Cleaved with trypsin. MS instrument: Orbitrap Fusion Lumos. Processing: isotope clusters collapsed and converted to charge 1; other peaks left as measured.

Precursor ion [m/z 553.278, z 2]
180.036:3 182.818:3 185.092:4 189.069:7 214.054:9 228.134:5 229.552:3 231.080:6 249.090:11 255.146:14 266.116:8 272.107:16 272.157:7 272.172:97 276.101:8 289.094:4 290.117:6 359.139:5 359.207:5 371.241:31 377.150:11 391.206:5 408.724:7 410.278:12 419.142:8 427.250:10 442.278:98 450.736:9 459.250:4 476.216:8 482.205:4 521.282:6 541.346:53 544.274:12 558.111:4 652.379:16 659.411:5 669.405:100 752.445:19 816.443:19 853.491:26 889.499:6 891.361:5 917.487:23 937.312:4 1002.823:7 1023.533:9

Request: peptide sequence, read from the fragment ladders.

The precursor is at m/z 553.278, its charge is 2+, and its neutral mass is 1104.541 Da.

y ladder, read from the C-terminal end, beginning with water plus a proton (19.018):
y2 272.172: +253.154 = a gap that fits P + R (order open)
y3 371.241: +99.069 = V
y4 442.278: +71.037 = A
y5 541.346: +99.068 = V
y6 669.405: +128.059 = Q
y7 816.443: +147.038 = M(+15.99)
y8 917.487: +101.044 = T
Remaining mass between the last y ion and MH+: 188.06 = a gap that fits G + M, or S + T (order open)

b ladder as read from the N-terminus, with a proton (1.007) as the base:
b2 189.069: +188.062 = a gap that fits G + M, or S + T (order open)
b3 290.117: +101.048 = T

Combined: <188.062>TM(ox)QVAV<253.154>. These steps give only the mass of each gap.

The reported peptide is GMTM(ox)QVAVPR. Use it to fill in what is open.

GM weighs 188.062, for the gap of 188.062.
PR weighs 253.154, for the gap of 253.154.
Total: 1104.542 Da calculated, 1104.541 Da from the precursor.

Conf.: 99%
Peaks accounted for: y2 +PR = 272.172; y3 +V = 371.241; y4 +A = 442.278; y5 +V = 541.346; y6 +Q = 669.405; y7 +M(ox) = 816.443; y7^2 = 408.724; y8 +T = 917.487; y8^2 = 459.250; b2 +GM = 189.069; b3 +T = 290.117; y2-NH3 = 255.146; y6-NH3 = 652.379; y7-CH4SO = 752.445; y8-CH4SO = 853.491; y8-CH4SO^2 = 427.250; y8-NH3^2 = 450.736; b3-H2O = 272.107; b4-H2O = 419.142; prec-CH4SO^2 = 521.282; prec-H2O^2 = 544.274; int(QV) = 228.134; int(TM(ox)-H2O) = 231.080; int(TM(ox)) = 249.090; int(M(ox)Q) = 276.101; int(TM(ox)Q-H2O) = 359.139; int(TM(ox)Q) = 377.150; int(TM(ox)QV) = 476.216